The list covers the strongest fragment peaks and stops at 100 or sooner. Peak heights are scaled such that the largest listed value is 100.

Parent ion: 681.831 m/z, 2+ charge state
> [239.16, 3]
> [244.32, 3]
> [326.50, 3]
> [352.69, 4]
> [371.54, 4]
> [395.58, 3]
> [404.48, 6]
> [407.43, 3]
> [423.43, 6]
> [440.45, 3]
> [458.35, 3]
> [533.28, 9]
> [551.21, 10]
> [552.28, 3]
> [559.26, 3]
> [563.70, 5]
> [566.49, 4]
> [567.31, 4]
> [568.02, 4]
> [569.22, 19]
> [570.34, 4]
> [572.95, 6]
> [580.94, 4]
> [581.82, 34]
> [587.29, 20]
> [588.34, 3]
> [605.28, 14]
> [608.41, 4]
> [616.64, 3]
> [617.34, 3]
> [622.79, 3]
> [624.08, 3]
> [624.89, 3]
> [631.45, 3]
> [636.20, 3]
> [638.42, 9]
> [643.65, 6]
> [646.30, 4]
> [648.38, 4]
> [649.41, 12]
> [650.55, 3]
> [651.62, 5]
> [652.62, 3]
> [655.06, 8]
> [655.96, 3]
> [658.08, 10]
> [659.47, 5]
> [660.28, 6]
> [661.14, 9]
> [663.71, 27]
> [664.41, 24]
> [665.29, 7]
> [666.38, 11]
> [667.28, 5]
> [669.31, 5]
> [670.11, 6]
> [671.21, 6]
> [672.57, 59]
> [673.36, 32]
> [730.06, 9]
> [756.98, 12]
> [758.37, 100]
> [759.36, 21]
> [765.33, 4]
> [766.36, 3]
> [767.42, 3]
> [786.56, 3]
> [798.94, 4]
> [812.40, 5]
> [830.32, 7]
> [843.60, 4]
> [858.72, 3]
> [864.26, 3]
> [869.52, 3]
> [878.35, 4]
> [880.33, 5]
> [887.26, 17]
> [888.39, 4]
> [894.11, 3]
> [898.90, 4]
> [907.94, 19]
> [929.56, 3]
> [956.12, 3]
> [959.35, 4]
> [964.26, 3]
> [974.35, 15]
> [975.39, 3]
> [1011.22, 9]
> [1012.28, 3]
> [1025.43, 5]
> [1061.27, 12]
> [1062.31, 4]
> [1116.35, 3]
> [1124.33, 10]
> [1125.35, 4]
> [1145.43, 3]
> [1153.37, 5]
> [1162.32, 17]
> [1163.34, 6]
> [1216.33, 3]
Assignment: SITSSEPGAEWAK
Estimated confidence: secure
Mods: none; Order not fixed by the main ion series: G8-A9, W11-K13
Peak labels: 758.37 [y7], 672.57 [p-H2O(2+)], 581.82 [y11(2+)], 587.29 [b6-H2O or y5-NH3], 1162.32 [y11], 887.26 [y8], 974.35 [y9], 605.28 [b6], 1061.27 [y10], 638.42 [y12(2+)], 533.28 [y4], 661.14 [y6], 830.32 [b9], 1163.34 [y11+i], 812.40 [b9-H2O], 1062.31 [y10+i], 959.35 [b10], 888.39 [y8+i], 975.39 [y9+i]

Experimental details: Source species: Bemisia tabaci. Sample conditions: material: whole adult insects; medium: cotton seedlings. Proteolysis was carried out with trypsin. Recorded on LTQ Orbitrap Velos. Fragment m/z values are accurate only to about 0.5.